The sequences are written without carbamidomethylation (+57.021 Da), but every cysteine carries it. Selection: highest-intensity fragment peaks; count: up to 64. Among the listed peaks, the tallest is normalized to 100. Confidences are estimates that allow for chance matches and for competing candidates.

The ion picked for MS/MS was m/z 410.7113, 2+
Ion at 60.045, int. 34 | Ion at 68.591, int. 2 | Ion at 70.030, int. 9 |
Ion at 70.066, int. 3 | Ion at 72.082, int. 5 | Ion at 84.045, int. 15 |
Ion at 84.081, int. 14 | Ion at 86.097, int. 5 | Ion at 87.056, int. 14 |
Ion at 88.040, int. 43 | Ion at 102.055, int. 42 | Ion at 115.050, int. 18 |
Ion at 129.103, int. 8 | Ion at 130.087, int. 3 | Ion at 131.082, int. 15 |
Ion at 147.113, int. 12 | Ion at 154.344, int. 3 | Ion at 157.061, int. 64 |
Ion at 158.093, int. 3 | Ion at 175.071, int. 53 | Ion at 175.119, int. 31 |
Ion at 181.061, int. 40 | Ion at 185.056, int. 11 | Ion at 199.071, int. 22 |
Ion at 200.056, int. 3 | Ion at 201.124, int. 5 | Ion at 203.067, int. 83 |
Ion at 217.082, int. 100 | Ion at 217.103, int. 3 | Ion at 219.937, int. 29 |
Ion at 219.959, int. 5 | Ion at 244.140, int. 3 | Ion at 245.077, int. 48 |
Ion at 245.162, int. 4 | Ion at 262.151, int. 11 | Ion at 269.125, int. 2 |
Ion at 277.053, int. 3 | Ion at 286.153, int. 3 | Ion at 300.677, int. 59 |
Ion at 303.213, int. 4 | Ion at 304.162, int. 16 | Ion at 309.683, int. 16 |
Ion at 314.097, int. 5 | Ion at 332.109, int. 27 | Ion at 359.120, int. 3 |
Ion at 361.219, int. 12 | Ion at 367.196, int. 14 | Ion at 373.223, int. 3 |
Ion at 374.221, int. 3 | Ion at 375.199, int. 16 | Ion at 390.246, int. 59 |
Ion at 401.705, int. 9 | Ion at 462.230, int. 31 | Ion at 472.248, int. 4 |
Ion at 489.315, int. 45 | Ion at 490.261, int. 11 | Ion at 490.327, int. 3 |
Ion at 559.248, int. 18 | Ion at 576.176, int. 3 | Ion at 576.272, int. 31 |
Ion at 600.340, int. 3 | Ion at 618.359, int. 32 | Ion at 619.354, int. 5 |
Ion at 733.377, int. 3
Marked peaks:
* 203.067 = b2
* 300.677 = y5-H2O^2+
* 390.246 = y3
* 175.071 = a2
* 489.315 = y4
* 88.040 = imm. D
* 102.055 = imm. E
* 60.045 = a1
* 618.359 = y5
* 332.109 = b3
* 309.683 = y5^2+
* 84.045 = imm. E-H2O
* 367.196 = y6^2+
* 84.081 = imm. K-NH3
* 147.113 = y1
* 185.056 = b2-H2O
* 401.705 = parent-H2O^2+
* 129.103 = y1-H2O
* 72.082 = imm. V
* 314.097 = b3-H2O
* 303.213 = y2
* 245.162 = y4^2+
* 373.223 = y3-NH3
* 130.087 = y1-NH3
* 244.140 = internal SR
Possible identities:
1. SDEVSRK	0.99
Modifications: none; Precursor mass error: -0.7 ppm; Backbone bonds with an ion: 6 of 6; Source protein: Tropomyosin-2 (Tm2, P09491); Position in protein: 162-168; Species: Drosophila melanogaster
Further peaks fit a co-eluting peptide: DENSAER [z=2] - y1 175.119, b2 245.077, y2 304.162, b3 359.120, y3 375.199, y4 462.230, y5 576.272

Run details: The sample originates from Drosophila melanogaster. Sample details: material: flight muscle. The enzyme used for digestion was trypsin. Acquired on Q Exactive HF with HCD.